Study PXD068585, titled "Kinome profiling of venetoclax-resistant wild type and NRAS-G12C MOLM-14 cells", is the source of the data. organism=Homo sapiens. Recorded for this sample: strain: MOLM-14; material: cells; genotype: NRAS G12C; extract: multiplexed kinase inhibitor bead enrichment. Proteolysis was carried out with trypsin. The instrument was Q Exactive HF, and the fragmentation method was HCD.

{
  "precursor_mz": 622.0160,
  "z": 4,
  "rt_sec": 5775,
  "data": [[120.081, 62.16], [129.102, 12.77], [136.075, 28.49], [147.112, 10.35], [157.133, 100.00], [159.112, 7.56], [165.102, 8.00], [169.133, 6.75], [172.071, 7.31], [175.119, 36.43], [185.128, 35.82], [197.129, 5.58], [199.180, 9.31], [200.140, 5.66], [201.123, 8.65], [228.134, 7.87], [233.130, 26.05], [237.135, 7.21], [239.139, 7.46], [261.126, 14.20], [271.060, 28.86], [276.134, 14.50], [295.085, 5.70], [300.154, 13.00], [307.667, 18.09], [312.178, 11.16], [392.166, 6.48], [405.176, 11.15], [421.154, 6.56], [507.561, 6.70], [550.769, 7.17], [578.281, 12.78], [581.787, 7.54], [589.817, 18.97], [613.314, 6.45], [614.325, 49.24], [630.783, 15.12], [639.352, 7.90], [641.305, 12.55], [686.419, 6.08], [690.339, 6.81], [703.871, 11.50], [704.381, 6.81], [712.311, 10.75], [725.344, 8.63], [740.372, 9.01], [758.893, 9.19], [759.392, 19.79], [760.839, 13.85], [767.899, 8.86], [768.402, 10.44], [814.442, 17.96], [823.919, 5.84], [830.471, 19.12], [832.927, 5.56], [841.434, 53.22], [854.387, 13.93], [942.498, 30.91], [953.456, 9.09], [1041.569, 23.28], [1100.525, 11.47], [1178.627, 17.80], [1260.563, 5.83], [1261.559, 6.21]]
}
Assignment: M(+15.99)IMDTAGNDPYC(+57.02)FVEFHEHR 0.95
Elemental formula: C107H153N29O34S3; Monoisotopic mass: 2484.0297 Da; Intensity explained: 32%; Cleavages seen: 12 of 19; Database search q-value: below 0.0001; Protein's organism: Homo sapiens; Observed mass: 2484.035 Da; Order taken from the database: M1-I2, D4-D9, H17-E18
What each peak is: 120.081 = imm F, 136.075 = imm Y, 175.119 = y1, 197.129 = b2-CH4SO, 233.130 = a2, 261.126 = b2, 312.178 = y2, 392.166 = b3, 421.154 = int(PYC(+57.02)), 507.561 = y11^3+, 550.769 = y8^2+, 578.281 = y4, 630.783 = y9^2+, 712.311 = y10^2+, 725.344 = y5, 760.839 = y11^2+, 854.387 = y6, 953.456 = y7, 1100.525 = y8, 1260.563 = y9, 1261.559 = y9 isotope
Another precursor seems to contribute: AIFQEVHVQSLPQVDR (3+), giving 185.128 = b2, 614.325 = y5, 814.442 = y7, 942.498 = y8, 1041.569 = y9, 1178.627 = y10